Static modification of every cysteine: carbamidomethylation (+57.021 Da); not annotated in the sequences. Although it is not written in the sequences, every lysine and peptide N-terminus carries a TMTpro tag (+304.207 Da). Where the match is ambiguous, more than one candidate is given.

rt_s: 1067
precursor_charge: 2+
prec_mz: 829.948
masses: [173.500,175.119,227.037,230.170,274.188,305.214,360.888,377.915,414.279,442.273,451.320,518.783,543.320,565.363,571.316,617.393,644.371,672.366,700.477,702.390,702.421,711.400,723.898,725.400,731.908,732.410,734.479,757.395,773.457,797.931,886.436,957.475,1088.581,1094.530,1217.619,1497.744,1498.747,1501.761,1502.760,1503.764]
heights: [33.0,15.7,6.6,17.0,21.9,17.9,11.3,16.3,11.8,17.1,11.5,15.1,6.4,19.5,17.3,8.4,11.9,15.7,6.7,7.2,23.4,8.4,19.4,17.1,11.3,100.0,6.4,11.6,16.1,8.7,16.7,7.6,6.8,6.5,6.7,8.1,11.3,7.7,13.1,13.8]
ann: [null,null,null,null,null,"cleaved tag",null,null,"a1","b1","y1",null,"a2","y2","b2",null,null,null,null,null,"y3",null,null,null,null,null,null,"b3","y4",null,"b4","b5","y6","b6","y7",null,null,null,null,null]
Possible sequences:
  HEWEAHNK 99%
Modified residues: only the fixed ones
Matched intensity: 32%
Bonds covered: 7 of 7
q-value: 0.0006
Protein: Spectrin beta chain (Sptbn1, A6JQC5)
Protein positions: 2207-2214

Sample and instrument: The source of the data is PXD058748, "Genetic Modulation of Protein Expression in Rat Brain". The sample originates from Rattus norvegicus. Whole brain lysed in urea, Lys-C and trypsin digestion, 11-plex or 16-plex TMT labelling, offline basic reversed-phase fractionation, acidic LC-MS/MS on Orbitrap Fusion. Peptides were generated by digestion with trypsin. The mass spectrometer used was Orbitrap Fusion, with HCD as the fragmentation method.